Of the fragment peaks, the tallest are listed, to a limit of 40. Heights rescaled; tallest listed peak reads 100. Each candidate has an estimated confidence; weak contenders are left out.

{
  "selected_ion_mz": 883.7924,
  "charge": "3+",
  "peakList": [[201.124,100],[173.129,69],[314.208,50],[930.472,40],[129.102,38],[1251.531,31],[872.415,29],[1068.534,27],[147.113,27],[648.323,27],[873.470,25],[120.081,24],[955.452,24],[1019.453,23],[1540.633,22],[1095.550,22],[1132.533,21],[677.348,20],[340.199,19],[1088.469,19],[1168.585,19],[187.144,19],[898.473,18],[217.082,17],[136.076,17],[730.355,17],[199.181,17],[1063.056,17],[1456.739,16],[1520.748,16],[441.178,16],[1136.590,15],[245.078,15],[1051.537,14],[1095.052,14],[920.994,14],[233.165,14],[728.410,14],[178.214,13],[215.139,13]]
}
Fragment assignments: 147.113 [y1+], 648.323 [y6+], 872.415 [y8+], 1019.453 [y9+], 1132.533 [y10+], 1520.748 [y13+], 930.472 [y16++], 1051.537 [y18++], 1095.052 [y19++], 1168.585 [y20++], 201.124 [b2+], 314.208 [b3+], 677.348 [b6+], 129.102 [y1-H2O+], 955.452 [y9-CH4SO+], 1068.534 [y10-CH4SO+], 1456.739 [y13-CH4SO+], 898.473 [y16-CH4SO++], 1063.056 [y19-CH4SO++], 1136.590 [y20-CH4SO++], 173.129 [a2+], 217.082 [SE internal], 340.199 [PNK internal], 728.410 [PNKFQI internal], 120.081 [Imm-F], 1095.550 [y19++ 13C]
Possible peptides:
1. SLLFSELPNKFQIIM(+15.99)SHGDSIEK 99%
Chemical formula: C119H189N29O37S | Theoretical neutral mass: 2648.3520 Da | Precursor mass error: +1.3 ppm | Intensity explained: 74% | Precursor neutral mass: 2648.355 Da

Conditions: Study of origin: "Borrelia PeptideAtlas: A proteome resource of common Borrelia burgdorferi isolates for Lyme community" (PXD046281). Sample: Borreliella burgdorferi. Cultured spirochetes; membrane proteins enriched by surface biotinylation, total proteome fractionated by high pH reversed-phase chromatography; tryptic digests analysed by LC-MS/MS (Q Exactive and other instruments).